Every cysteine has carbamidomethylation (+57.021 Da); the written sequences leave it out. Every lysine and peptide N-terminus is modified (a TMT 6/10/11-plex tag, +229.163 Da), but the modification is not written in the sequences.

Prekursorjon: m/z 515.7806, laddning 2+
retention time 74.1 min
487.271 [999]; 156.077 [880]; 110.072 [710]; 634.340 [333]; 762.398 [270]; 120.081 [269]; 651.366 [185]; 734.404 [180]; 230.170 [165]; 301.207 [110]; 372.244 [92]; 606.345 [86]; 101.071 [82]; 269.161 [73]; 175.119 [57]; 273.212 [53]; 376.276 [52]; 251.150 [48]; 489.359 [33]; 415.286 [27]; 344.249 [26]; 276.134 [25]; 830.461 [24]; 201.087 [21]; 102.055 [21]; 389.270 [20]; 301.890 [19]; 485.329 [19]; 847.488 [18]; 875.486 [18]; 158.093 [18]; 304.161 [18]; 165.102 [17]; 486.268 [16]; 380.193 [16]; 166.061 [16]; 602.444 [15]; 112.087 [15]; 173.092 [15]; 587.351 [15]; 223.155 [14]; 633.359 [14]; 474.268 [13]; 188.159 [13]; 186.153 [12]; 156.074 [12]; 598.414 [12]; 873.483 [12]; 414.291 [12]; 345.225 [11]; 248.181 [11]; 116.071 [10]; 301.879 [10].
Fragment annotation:
156.077: y1
269.161: y2
301.207: b1
372.244: b2
487.271: b3
634.340: b4
762.398: b5
875.486: b6
251.150: y2-H2O
380.193: y3-NH3
273.212: a1
344.249: a2
606.345: a4
734.404: a5
847.488: a6
276.134: internal FQ
101.071: Q immonium
110.072: H immonium
120.081: F immonium
230.170: intact tag
Likeliest peptide: AADFQLH 98%
Monoisotopic mass: 1029.5446 Da | Explained intensity: 85% | From protein: Non-selective voltage-gated ion channel VDAC3 (Vdac3, Q60931) | Protein positions: 175-181 | Organism: Mus musculus | Residues the ladder does not order: none

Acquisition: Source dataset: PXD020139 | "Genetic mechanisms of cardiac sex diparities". Organism: Mus musculus. Experimental condition: material: heart; mixed conditions: sexes and strains or genotypes in one TMT set; fraction: 3. Proteins were proteolysed with trypsin. Fragmentation: HCD; instrument: Q Exactive HF.